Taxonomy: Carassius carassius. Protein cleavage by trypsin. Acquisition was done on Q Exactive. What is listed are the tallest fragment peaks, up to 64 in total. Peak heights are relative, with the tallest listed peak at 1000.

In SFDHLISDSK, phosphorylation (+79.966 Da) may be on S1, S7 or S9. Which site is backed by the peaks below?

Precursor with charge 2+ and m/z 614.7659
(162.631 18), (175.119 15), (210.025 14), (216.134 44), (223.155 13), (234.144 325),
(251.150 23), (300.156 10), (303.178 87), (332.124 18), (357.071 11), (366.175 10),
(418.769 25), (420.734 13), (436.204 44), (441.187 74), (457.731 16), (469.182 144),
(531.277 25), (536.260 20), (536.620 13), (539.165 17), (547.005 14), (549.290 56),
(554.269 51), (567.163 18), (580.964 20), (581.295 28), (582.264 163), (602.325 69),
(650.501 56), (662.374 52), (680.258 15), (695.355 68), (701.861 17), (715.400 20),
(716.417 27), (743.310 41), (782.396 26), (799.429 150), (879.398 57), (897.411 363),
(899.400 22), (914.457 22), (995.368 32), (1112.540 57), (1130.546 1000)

The observation of y5 at 549.290, y6 at 662.374 and y7 at 799.429 is consistent with S1 and inconsistent with S7. Supporting ion data: y2 at 234.144, y5 at 549.290 and y7 at 799.429. Fit: S1, not S9. Assigned site S1: S(ph)FDHLISDSK.

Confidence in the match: confident
Identified fragments:
b8-H3PO4: 897.411
y2: 234.144
b5-H3PO4: 582.264
y7: 799.429
b4-H3PO4: 469.182
b6-H3PO4: 695.355
y5: 549.290
y6: 662.374
y2-H2O: 216.134
y4: 436.204
b7-H3PO4: 782.396
internal HL: 251.150
y8: 914.457
b3-H3PO4: 332.124
b4: 567.163
a4: 539.165
y8²⁺: 457.731
internal HL-CO: 223.155
internal DHL: 366.175